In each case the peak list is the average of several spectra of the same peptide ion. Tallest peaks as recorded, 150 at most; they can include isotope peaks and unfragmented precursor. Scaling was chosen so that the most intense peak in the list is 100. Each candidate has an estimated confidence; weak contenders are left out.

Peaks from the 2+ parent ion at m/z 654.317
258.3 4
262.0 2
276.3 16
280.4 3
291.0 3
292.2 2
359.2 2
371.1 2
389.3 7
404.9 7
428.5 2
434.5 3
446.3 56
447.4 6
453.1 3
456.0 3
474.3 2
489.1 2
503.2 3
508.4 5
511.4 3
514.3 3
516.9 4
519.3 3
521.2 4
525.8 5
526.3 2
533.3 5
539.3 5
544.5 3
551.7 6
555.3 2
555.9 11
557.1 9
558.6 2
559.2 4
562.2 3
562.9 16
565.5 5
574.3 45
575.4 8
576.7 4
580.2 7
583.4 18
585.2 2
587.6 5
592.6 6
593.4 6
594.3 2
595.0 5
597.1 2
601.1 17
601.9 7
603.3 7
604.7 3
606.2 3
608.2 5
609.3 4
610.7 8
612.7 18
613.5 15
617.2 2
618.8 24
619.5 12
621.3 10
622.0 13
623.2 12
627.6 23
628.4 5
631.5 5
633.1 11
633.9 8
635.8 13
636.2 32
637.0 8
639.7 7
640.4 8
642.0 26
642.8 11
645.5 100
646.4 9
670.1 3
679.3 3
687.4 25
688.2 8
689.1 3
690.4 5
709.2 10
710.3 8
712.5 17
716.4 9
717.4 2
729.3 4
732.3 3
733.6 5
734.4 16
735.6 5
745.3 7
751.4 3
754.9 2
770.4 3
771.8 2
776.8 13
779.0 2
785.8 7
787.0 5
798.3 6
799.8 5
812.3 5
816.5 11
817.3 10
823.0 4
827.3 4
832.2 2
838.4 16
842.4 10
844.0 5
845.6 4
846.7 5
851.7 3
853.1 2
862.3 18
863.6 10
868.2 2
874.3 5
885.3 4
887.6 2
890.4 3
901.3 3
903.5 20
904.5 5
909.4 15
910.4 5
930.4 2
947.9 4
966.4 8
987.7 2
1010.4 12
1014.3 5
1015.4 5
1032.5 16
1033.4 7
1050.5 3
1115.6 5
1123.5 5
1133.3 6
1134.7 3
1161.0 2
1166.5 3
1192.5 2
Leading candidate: AADM[Oxidation]SELQGLTR
Probability correct: 0.99
Chemical formula: C52H90N16O21S; Theoretical neutral mass: 1306.6187 Da; Backbone bonds with an ion: 10 of 11; Organism: Schizosaccharomyces pombe; Residues whose order the peaks leave open: T11-R12
What each peak is: prec-H2O^2+ (645.5), y4 (446.3), y5 (574.3), y6 (687.4), y11^2+ (618.8), y8 (903.5), b8 (862.3), y10^2+ (583.4), b7 (734.4), y2 (276.3), b10 (1032.5), y7 (816.5), b6 (621.3), b7-H2O (716.4), y5 M+1 (575.4), b10 M+1 (1033.4), y3 (389.3), b6-H2O (603.3), y4 M+1 (447.4), y8 M+1 (904.5), b7 M+1 (735.6), b11-H2O (1115.6), y9 (1050.5), b7-H2O M+1 (717.4)

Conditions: The sample was taken from Schizosaccharomyces pombe. Dissociation method: CID. MS2 resolution: low (0.5 m/z tolerance).